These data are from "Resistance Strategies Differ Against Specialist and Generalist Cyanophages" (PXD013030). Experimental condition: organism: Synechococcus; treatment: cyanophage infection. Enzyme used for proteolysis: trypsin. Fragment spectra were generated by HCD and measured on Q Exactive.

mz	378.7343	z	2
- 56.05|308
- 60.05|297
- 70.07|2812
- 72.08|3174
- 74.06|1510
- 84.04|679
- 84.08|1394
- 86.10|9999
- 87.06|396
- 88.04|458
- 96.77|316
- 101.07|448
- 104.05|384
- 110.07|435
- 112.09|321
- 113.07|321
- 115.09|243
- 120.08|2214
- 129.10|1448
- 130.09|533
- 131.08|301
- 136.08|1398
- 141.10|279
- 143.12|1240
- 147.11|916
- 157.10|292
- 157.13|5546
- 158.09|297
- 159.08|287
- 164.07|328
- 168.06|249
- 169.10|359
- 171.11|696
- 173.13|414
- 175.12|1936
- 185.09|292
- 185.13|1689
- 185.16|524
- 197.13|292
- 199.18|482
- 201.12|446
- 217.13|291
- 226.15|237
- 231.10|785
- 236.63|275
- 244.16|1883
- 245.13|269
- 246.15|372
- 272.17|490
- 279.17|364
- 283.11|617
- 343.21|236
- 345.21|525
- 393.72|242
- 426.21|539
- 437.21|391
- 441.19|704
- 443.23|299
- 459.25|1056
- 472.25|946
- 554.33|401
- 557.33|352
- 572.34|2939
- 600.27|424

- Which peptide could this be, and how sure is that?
  ALINTPK - firm

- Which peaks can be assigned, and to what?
  147.11 (y1); 244.16 (y2); 345.21 (y3); 459.25 (y4); 572.34 (y5); 185.13 (b2); 129.10 (y1-H2O); 130.09 (y1-NH3); 226.15 (y2-H2O); 554.33 (y5-H2O); 157.13 (a2); 70.07 (P immonium); 74.06 (T immonium); 84.08 (K-NH3 immonium); 86.10 (L/I immonium); 87.06 (N immonium)